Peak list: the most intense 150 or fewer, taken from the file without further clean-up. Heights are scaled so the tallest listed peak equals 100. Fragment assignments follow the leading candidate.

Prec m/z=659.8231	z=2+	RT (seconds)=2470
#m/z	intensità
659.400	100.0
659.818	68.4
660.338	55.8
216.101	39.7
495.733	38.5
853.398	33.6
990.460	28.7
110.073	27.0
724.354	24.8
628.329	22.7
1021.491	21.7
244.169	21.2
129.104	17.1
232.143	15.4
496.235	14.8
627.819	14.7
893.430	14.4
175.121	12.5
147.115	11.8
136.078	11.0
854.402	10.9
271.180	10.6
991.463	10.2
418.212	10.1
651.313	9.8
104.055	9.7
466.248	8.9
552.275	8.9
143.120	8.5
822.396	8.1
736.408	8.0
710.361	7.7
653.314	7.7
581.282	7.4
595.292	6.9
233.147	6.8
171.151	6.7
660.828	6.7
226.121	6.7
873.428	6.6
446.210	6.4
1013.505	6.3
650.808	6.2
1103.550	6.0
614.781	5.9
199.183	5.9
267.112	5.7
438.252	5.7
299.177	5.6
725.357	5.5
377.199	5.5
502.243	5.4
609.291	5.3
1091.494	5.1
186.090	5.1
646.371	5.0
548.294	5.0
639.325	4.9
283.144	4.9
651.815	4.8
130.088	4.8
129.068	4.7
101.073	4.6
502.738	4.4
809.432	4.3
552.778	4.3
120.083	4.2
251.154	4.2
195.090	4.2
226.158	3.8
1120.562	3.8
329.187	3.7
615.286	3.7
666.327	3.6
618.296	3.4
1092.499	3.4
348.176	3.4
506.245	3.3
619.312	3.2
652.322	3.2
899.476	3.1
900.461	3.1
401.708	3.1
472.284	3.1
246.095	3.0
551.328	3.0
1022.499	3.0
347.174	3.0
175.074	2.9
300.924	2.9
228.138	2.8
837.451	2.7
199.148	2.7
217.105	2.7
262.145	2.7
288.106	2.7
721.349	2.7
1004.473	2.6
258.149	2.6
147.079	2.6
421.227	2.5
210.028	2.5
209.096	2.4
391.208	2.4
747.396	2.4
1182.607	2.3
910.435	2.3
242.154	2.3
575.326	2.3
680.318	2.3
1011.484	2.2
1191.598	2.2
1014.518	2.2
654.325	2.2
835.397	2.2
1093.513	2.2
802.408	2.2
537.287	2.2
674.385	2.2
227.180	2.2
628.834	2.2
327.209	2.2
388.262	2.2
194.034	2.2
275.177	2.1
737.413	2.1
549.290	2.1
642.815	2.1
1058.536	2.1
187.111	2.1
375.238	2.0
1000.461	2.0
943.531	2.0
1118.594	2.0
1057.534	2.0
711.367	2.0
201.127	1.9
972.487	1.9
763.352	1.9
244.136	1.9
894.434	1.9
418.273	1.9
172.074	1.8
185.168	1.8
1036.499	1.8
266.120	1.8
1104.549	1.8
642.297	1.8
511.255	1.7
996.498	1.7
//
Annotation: y1 175.121 | y3 377.199 | y4 506.245 | y5 653.314 | y6 724.354 | y7 853.398 | y8 990.460 | y8^2+ 495.733 | y9 1103.550 | y9^2+ 552.275 | b2 216.101 | b3 329.187 | b4 466.248 | b5 595.292 | b6 666.327 | a4 438.252 | precursor-NH3^2+ 651.313 | precursor^2+ 659.818 | imm(M) 104.055 | imm(H) 110.073 | imm(F) 120.083 | b2 iso1 217.105 | y8^2+ iso1 496.235 | y9^2+ iso1 552.778 | precursor-NH3^2+ iso1 651.815 | precursor-NH3^2+ iso2 652.322 | y6 iso1 725.357 | y7 iso1 854.402 | y8 iso1 991.463 | y9 iso1 1104.549
Candidates:
- TNIHEAFEAMR (0.99)
Intensity explained: 37%
Bond coverage: 8 of 10
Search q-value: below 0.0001
Protein match: PTS cellobiose transporter subunit IIA (KII88_03080, A0AB35FXZ0)
Protein's organism: Leuconostoc gelidum
Measured neutral mass: 1317.632 Da
Stretches of unproven order: T1-N2, A9-M10

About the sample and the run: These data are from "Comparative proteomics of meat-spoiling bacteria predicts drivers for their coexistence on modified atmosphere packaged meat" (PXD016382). The sample: material: bacterial cells; medium: meat simulation medium; time: exponential growth phase. Peptides were generated by digestion with trypsin. Instrument and fragmentation method: Q Exactive HF-X, HCD.